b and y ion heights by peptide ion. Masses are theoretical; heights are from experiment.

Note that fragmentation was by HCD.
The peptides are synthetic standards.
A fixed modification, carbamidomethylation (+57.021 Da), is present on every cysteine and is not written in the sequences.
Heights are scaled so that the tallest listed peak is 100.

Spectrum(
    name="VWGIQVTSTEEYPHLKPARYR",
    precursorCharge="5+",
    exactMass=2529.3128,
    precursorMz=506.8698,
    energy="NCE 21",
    mz=[286.155, 331.690, 343.176, 379.893, 395.738, 434.247, 456.261, 477.261, 520.276, 553.958, 569.336, 582.969, 584.319, 616.651, 649.674, 650.867, 683.388, 715.389, 779.910, 830.434, 873.950, 924.474],
    h=[15, 1, 4, 2, 1, 5, 10, 6, 16, 39, 12, 100, 40, 66, 12, 6, 17, 9, 10, 7, 3, 1],
    annotation=["b2", "y5^2+", "b3", "y9^3+", "y6^2+", "y10^3+", "b4", "y11^3+", "y12^3+", "y13^3+", "y9^2+", "y14^3+", "b5", "y15^3+", "y16^3+", "y10^2+", "b6", "y11^2+", "y12^2+", "y13^2+", "y14^2+", "y15^2+"]
)

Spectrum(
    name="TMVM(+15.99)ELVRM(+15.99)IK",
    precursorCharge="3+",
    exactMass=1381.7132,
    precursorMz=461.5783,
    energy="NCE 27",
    mz=[147.113, 233.095, 260.197, 332.164, 388.247, 452.768, 526.286, 563.333, 575.820, 641.340, 662.402, 775.486, 904.528, 1051.564],
    h=[5, 11, 1, 1, 1, 2, 19, 1, 100, 24, 1, 1, 2, 1],
    annotation=["y1", "b2", "y2", "b3", "y6^2+", "y7^2+", "y8^2+", "y4", "y9^2+", "y10^2+", "y5", "y6", "y7", "y8"]
)

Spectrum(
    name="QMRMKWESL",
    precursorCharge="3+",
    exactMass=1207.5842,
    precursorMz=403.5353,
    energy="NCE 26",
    mz=[132.102, 219.134, 431.215, 495.736, 539.252, 540.770, 547.248, 675.343, 861.422],
    h=[100, 36, 5, 8, 41, 22, 23, 8, 5],
    annotation=["y1", "y2", "b6^2+", "b7^2+", "b8^2+", "y8^2+", "b4", "b5", "b6"]
)

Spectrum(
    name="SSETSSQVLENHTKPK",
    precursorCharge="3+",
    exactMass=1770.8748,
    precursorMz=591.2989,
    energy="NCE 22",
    mz=[175.071, 244.166, 304.114, 405.162, 427.230, 483.772, 597.336, 640.852, 684.367, 734.891, 799.413, 842.929],
    h=[39, 4, 10, 10, 3, 6, 6, 22, 52, 99, 100, 11],
    annotation=["b2", "y2", "b3", "b4", "y7^2+", "y8^2+", "y10^2+", "y11^2+", "y12^2+", "y13^2+", "y14^2+", "y15^2+"]
)

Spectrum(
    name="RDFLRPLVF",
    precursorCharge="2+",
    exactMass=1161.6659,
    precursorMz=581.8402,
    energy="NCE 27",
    mz=[166.086, 265.155, 272.135, 316.200, 344.698, 449.767, 475.292, 499.301, 532.288, 631.393, 688.389, 744.477, 891.545, 1006.572],
    h=[100, 8, 20, 4, 9, 7, 15, 35, 5, 90, 15, 6, 25, 14],
    annotation=["y1", "y2", "b2", "y5^2+", "b5^2+", "b7^2+", "y4", "b8^2+", "b4", "y5", "b5", "y6", "y7", "y8"]
)

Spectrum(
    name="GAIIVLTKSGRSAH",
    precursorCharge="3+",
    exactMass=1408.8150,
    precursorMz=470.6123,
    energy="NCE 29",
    mz=[129.066, 156.077, 227.114, 242.150, 264.138, 307.654, 314.146, 355.234, 371.701, 422.225, 454.302, 478.767, 527.268, 528.301, 584.844, 614.300, 627.880, 641.385, 676.904, 742.395, 843.443, 956.527, 1055.596],
    h=[7, 16, 1, 34, 1, 1, 1, 8, 9, 29, 2, 53, 5, 100, 86, 20, 1, 25, 1, 8, 12, 5, 1],
    annotation=["b2", "y1", "y2", "b3", "y5^2+", "y6^2+", "y3", "b4", "y7^2+", "y8^2+", "b5", "y9^2+", "y5", "y10^2+", "y11^2+", "y6", "b13^2+", "y12^2+", "y13^2+", "y7", "y8", "y9", "y10"]
)

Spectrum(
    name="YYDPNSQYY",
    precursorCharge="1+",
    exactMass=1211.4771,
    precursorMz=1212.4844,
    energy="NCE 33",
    mz=[182.081, 327.134, 345.145, 442.161, 539.214, 653.257, 740.289, 771.331, 868.347],
    h=[34, 90, 62, 100, 9, 9, 27, 46, 33],
    annotation=["y1", "b2", "y2", "b3", "b4", "b5", "b6", "y6", "b7"]
)

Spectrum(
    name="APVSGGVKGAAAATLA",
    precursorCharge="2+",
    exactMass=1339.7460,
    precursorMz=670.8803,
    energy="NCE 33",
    mz=[169.097, 203.139, 268.166, 355.198, 412.219, 412.735, 448.253, 469.241, 483.772, 568.309, 569.814, 626.356, 696.404, 753.425, 773.452, 824.462, 895.500, 966.537, 986.563, 1073.595, 1172.663],
    h=[100, 8, 75, 30, 16, 7, 26, 9, 42, 62, 6, 12, 24, 14, 9, 38, 55, 64, 7, 20, 8],
    annotation=["b2", "y2", "b3", "b4", "b5", "b10^2+", "b11^2+", "b6", "b12^2+", "b7", "b14^2+", "b15^2+", "b8", "b9", "y9", "b10", "b11", "b12", "y12", "y13", "y14"]
)

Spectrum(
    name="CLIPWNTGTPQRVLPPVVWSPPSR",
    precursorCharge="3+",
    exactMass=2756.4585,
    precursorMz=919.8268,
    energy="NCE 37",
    mz=[175.119, 274.122, 456.257, 543.289, 561.309, 729.368, 828.436, 937.026, 987.550, 1024.557, 1044.571, 1121.610, 1137.611, 1186.137],
    h=[42, 68, 17, 15, 14, 15, 11, 14, 20, 21, 28, 52, 10, 100],
    annotation=["y1", "b2", "y4", "y5", "y10^2+", "y6", "y7", "y17^2+", "y18^2+", "y9", "y19^2+", "y10", "y20^2+", "y21^2+"]
)

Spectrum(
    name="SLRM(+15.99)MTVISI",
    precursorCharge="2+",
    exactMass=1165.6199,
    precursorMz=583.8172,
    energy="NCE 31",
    mz=[132.102, 201.123, 219.134, 318.154, 332.218, 357.224, 368.678, 418.212, 474.754, 504.260, 518.270, 635.300, 736.348, 835.416, 948.501, 966.511, 1035.533],
    h=[24, 32, 100, 1, 6, 3, 12, 9, 2, 2, 5, 6, 22, 93, 63, 1, 11],
    annotation=["y1", "b2", "y2", "b5^2+", "y3", "b3", "b6^2+", "b7^2+", "b8^2+", "b4", "b9^2+", "b5", "b6", "b7", "b8", "y8", "b9"]
)

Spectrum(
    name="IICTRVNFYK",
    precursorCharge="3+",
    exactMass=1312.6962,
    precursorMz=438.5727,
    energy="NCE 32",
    mz=[147.113, 227.175, 310.176, 429.237, 457.245, 464.256, 544.271, 571.287, 600.813, 670.356, 826.457, 857.466, 927.505, 1087.535],
    h=[53, 11, 28, 1, 7, 9, 100, 3, 68, 3, 1, 1, 6, 7],
    annotation=["y1", "b2", "y2", "b7^2+", "y3", "y7^2+", "y8^2+", "y4", "y9^2+", "y5", "y6", "b7", "y7", "y8"]
)